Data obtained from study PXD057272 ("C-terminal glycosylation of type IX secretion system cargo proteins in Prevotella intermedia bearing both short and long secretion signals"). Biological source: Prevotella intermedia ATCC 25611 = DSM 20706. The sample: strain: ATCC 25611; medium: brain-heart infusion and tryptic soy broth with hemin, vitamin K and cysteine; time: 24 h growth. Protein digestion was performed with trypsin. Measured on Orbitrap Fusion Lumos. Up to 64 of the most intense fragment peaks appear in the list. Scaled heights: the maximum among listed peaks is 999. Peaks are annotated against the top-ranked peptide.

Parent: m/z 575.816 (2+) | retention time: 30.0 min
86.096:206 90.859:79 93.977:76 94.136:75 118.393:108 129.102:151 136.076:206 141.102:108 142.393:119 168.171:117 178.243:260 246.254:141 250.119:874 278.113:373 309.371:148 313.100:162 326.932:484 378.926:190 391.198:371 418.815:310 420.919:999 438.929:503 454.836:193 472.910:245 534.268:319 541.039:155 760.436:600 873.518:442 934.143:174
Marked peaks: 534.268 = y4+ | 760.436 = y6+ +IL | 873.518 = y7+ +I | 278.113 = b2+ +NY | 391.198 = b3+ +I | 129.102 = y1-H2O+ | 250.119 = a2+ | 86.096 = L/I immonium | 136.076 = Y immonium
Assignment: NYIILSHYK, probability 0.90
Modified residues: none
Calculated monoisotopic mass: 1149.6182 Da
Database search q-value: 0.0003
Stretches of unproven order: N1-Y2, S6-K9